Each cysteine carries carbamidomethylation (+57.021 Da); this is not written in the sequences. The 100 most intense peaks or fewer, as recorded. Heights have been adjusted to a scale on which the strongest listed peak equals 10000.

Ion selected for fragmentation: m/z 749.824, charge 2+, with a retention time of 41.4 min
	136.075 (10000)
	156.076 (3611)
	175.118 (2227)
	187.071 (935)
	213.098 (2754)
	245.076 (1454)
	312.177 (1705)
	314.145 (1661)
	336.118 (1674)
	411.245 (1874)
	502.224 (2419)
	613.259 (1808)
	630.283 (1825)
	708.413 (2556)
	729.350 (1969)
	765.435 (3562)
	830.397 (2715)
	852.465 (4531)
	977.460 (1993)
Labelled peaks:
156.08 → y1 +H
213.10 → y2 +G
314.15 → y3 +T
502.22 → y5 +ST
630.28 → y6 +Q
729.35 → y7 +V
830.40 → y8 +T
977.46 → y9 +F
336.12 → b3 +YGD
613.26 → y6-17
187.07 → int GE
136.08 → imm Y
Candidate peptides:
1. YGDGEFTVQSTTGH | firm
PTMs: none; Molecular formula: C64H91N17O25; Bonds covered: 9 of 13; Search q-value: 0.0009; From protein: Heterogeneous nuclear ribonucleoprotein F (HNRNPF, Q5E9J1); Residues: 276-289; Taxon: Bos taurus; Observed mass: 1497.633 Da; Residues whose order the peaks leave open: Y1-D3, G4-E5, S10-T11

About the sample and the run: Species: Bos taurus. Recorded for this sample: strain: TBL20 (BL20 infected with Theileria annulata Hissar); material: extracellular vesicles from culture supernatant; treatment: Theileria annulata infection; time: 12 hours conditioning; medium: RPMI with 20% EV-depleted fetal calf serum; extract: ultracentrifugation EV pellet, tryptic digest. The digestion used trypsin. The instrument in this experiment was Q Exactive.